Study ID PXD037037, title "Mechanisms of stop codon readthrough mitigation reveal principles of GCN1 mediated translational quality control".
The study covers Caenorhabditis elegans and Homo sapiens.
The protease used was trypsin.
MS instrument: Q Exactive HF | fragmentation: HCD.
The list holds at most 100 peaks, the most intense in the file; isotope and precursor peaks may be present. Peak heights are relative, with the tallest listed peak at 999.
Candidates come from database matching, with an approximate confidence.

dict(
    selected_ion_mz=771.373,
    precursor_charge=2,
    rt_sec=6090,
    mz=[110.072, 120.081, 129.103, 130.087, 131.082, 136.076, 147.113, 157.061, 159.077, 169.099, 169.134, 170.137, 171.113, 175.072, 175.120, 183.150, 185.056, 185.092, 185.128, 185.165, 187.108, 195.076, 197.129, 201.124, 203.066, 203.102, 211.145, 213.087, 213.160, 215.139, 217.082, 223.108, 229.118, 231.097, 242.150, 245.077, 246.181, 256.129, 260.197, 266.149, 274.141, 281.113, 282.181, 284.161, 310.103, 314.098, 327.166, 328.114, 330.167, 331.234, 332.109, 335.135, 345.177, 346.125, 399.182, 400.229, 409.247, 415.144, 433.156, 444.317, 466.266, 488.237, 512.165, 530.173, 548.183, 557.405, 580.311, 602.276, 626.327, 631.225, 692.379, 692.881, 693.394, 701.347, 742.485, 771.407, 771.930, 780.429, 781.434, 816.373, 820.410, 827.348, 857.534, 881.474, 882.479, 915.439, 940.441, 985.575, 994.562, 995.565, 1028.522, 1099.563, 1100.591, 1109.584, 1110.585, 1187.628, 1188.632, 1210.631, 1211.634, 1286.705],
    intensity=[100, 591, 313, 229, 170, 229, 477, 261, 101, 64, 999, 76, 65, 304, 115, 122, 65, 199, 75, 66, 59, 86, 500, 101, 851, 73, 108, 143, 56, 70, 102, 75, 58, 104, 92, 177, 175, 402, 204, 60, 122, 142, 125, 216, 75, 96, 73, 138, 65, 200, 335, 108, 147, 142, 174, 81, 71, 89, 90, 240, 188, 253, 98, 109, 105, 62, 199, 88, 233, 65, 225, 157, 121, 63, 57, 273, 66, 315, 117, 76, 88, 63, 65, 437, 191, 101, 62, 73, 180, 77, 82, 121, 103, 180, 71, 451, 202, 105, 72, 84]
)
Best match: SDETDLTSLNGYVK
How sure: very high, 99%
Mods: none
Explained intensity: 38%
Bonds covered: 12 of 13
Protein match: Acyl-coenzyme A oxidase acox-1.2 (acox-1.2, O62137)
Position in protein: 472-485
Taxon: Caenorhabditis elegans
Fragment annotation:
129.103,y_1-18
130.087,y_1-17
136.076,imm. Y
147.113,y_1
175.072,a_2
185.056,b_2-18
203.066,b_2
246.181,y_2
314.098,b_3-18
328.114,internal DET-18
330.167,internal TDL
332.109,b_3
335.135,internal NGY
346.125,internal DET
409.247,y_3
415.144,b_4-18
433.156,b_4
466.266,y_4
530.173,b_5-18
548.183,b_5
580.311,y_5
693.394,y_6
780.429,y_7
781.434,y_7 iso1
881.474,y_8
882.479,y_8 iso1
994.562,y_9
995.565,y_9 iso1
1109.584,y_10
1110.585,y_10 iso1
1210.631,y_11
1211.634,y_11 iso1
Probable co-eluting peptide: SAPVSDQDNAILALK (2+, m/z 771.41): b_2 159.077, b_3 256.129, y_2 260.197, y_3 331.234, y_4 444.317, y_5 557.405, y_7 742.485, y_9 985.575, y_10 1100.591, y_11 1187.628